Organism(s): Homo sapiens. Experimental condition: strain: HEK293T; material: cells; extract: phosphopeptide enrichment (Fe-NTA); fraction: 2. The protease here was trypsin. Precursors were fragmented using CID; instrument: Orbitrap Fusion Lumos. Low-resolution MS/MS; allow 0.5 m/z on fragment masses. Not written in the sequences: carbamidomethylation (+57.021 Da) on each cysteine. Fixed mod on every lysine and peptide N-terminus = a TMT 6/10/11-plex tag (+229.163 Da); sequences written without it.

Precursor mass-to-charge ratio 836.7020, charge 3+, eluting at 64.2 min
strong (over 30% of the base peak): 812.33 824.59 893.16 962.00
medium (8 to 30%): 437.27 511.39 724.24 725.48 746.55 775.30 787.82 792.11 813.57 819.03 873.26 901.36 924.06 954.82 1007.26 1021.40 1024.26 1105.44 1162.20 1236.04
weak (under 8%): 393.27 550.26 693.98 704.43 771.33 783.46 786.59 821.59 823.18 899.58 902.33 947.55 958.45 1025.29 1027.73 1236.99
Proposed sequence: ELNSEVGS[+79.9663]ETESNVDSEFAR
Certainty: 0.45
Not ruled out: ELNSEVGSET[+79.9663]ESNVDSEFAR (0.20); ELNS[+79.9663]EVGSETESNVDSEFAR (0.15); ELNSEVGSETES[+79.9663]NVDSEFAR (0.05)
These differ only in where the modification sits.
Measured neutral mass: 2507.084 Da
Ion assignments (top candidate):
y3 393.27
b11-H3PO4^2+ 693.98
y6 724.24
b12^2+ 786.59
y7 823.18
b14^2+ 893.16
b6 or b15-H3PO4^2+ 901.36
b7 958.45
y17^2+ 962.00
y9-NH3 1007.26
y9 1024.26
y9 iso1 1025.29